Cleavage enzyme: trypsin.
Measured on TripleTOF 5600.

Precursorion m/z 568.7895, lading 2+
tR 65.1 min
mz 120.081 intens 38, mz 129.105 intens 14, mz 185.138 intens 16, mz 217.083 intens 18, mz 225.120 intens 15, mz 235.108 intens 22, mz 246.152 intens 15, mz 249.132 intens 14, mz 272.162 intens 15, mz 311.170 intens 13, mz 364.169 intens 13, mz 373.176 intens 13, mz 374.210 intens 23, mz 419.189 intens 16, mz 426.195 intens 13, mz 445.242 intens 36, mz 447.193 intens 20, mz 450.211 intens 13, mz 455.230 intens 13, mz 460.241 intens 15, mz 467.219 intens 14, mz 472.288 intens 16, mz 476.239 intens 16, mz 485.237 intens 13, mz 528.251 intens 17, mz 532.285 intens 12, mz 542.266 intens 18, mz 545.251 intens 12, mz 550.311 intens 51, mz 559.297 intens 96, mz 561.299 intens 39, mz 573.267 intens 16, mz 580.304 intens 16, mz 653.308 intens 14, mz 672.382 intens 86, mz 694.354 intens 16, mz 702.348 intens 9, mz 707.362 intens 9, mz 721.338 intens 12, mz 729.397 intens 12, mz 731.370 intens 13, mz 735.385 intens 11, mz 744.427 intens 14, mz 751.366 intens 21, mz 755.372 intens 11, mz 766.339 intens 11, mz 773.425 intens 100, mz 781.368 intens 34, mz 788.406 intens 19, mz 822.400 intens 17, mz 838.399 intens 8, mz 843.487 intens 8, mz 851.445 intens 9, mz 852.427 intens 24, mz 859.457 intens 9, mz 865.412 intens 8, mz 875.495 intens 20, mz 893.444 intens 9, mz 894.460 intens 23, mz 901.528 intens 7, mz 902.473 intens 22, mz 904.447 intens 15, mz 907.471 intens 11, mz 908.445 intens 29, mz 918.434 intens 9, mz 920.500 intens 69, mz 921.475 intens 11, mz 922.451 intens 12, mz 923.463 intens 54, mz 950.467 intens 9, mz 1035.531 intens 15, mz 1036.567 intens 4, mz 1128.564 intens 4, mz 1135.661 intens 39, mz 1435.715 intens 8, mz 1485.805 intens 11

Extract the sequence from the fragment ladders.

Precursor record: m/z 568.7895 | charge 2+ | neutral mass 1135.564 Da.

The y series is read from the C-terminus and starts from water plus a proton (19.018):
y2 246.152: +227.134 = a gap (could be A + R, or L/I + N, or Q + V, in either order)
y3 374.210: +128.058 = Q
y5 559.297: +185.087 = a gap (could be A + N, or G + Q, in either order)
y6 672.382: +113.085 = L/I
y7 773.425: +101.043 = T
y8 920.500: +147.075 = F
y9 1035.531: +115.031 = D
Spacing between the final y ion and MH+: 101.04 = T

Partial sequence: TDFTL[185.087]Q[227.134]. Mass does not tell L from I, so L stands for either.

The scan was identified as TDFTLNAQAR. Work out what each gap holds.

The gap of 185.087 is NA, calculated 185.080.
The gap of 227.134 is AR, calculated 227.138.
Total: 1135.562 Da calculated, 1135.564 Da from the precursor.

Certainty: 0.99
Interpreted peaks: 773.425 (y(7)+); 559.297 (y(5)+); 672.382 (y(6)+); 920.500 (y(8)+); 120.081 (imm F); 374.210 (y(3)+); 902.473 (y(8)-H2O+); 447.193 (b(4)-H2O+); 217.083 (b(2)+); 542.266 (y(5)-NH3+); 246.152 (y(2)+); 1035.531 (y(9)+)